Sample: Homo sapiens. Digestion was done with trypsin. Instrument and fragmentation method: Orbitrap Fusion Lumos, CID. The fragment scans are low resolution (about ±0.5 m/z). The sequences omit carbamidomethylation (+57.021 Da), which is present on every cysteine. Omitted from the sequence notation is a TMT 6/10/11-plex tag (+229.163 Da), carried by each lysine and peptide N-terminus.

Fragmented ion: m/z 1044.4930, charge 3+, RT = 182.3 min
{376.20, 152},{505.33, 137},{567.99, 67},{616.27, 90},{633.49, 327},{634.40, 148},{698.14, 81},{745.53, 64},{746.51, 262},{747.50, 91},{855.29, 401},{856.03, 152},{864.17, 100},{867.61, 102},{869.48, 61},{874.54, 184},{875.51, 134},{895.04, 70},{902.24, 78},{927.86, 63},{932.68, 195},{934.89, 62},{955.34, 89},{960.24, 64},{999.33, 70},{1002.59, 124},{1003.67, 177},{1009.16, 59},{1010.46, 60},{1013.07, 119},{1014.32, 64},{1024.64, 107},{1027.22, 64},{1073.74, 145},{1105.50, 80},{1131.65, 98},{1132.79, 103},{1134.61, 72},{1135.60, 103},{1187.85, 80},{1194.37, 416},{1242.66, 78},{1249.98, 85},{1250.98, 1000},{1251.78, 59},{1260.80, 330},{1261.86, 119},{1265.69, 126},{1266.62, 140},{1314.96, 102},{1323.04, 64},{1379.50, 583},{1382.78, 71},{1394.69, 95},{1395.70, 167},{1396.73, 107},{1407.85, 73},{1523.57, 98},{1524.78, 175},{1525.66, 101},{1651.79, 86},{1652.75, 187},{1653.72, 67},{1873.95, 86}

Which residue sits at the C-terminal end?
It is lysine (K).

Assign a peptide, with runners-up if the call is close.
CLELEEMMEEQGYEEQQIQEK [99%]

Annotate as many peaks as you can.
376.20 y1, 505.33 y2, 567.99 b7^2, 616.27 y3-17, 633.49 y3, 634.40 y3 iso1, 698.14 b9^2, 745.53 b4, 746.51 y4, 747.50 y4 iso1, 855.29 b12^2, 869.48 y12^2, 874.54 y5 or b5, 1002.59 y6, 1003.67 b6, 1131.65 y7, 1134.61 b7, 1194.37 y17^2, 1242.66 y8-18, 1249.98 b18^2, 1250.98 y18^2, 1260.80 y8, 1261.86 y8 iso1, 1265.69 b8, 1314.96 y19^2, 1394.69 b9, 1523.57 b10, 1651.79 b11

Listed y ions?
y1, y2, y3, y4, y6, y7, y8, y12, y17, y18 and y19.